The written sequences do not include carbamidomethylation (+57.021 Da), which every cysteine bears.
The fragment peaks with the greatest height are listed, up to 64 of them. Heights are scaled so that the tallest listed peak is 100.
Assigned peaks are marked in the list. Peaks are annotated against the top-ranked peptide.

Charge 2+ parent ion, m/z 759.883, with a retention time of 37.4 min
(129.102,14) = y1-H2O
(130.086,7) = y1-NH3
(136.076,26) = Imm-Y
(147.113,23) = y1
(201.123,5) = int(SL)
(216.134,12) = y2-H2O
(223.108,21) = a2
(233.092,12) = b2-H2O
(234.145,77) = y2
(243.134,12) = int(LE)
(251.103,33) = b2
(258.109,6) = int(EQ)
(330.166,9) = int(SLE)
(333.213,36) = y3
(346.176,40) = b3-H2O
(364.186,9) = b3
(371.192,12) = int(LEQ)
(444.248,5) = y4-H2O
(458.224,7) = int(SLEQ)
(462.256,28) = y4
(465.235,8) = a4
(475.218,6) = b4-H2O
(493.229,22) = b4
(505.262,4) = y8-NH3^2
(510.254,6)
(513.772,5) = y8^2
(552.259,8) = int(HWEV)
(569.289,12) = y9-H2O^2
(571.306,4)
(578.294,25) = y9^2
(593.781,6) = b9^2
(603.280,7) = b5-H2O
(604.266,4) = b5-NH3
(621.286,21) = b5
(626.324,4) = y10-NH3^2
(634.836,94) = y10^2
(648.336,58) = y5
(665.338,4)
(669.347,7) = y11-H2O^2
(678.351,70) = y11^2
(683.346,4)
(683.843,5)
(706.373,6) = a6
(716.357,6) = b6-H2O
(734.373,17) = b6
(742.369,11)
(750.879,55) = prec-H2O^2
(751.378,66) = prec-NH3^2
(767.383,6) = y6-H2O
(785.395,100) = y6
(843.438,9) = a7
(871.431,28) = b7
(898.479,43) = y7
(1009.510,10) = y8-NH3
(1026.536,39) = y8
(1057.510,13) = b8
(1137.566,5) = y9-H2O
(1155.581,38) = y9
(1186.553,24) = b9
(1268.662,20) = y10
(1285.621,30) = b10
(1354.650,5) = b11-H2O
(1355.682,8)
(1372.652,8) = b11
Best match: YSLEQIHWEVSK
Probability: 0.99
Runners-up: none in contention
Modified residues: none | Elemental formula: C70H103N17O21 | Intensity explained: 97% | Observed mass: 1517.751 Da | Order not fixed by the main ion series: none

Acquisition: Conditions of this sample: run type: standard. How were the ions fragmented? By HCD. Source: synthetic peptides.